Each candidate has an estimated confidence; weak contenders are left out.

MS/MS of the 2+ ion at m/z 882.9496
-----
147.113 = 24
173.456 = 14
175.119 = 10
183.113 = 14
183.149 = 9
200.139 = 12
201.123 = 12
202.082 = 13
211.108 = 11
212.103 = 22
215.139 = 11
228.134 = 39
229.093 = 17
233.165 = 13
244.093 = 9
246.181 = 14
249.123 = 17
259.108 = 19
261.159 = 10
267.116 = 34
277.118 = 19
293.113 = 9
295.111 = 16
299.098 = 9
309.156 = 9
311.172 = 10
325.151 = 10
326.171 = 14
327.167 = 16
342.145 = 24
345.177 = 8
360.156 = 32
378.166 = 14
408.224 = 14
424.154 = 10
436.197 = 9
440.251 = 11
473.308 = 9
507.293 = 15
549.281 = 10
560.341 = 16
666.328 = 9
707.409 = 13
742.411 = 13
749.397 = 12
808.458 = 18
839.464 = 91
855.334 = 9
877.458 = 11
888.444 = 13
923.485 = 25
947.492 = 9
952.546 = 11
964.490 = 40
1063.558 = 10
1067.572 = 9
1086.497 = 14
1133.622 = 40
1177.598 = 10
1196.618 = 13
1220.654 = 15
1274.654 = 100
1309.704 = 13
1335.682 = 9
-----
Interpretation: EFTLPNVSQTVIC[+57.0215]TR, probability 99%
Modifications: carbamidomethylation on C13
Chemical formula: C76H125N21O25S
Calculated mass: 1763.8876 Da
Bond coverage: 11 of 14
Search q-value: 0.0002
Order not shown by the fragments: E1-F2, T10-V11, C13-T14
Interpreted peaks: {"175.12": "y1", "249.12": "a2", "259.11": "b2-H2O", "277.12": "b2", "311.17": "int(PNV)", "360.16": "b3-H2O", "378.17": "b3", "436.20": "y3", "549.28": "y4", "749.40": "y6", "877.46": "y7", "888.44": "b8", "964.49": "y8", "1063.56": "y9", "1177.60": "y10", "1274.65": "y11"}
Probable co-eluting peptide: INNSDSPIDTFSNIVK, charge 2, m/z 882.45; its peaks: y1 147.11, b2 228.13, y2 246.18, y4 473.31, y5 560.34, y6 707.41, y7 808.46, y8 923.49, y10 1133.62, y11 1220.65, y12 1335.68

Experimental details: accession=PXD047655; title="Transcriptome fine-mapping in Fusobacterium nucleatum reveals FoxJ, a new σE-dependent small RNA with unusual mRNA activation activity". Species: Fusobacterium nucleatum subsp. nucleatum ATCC 23726. Sample details: strain: ATCC 23726; material: cells; genome: NZ_CP028109.1. Enzyme used for proteolysis: trypsin. Mass spectrometer: Orbitrap Fusion. Fragmentation method: HCD.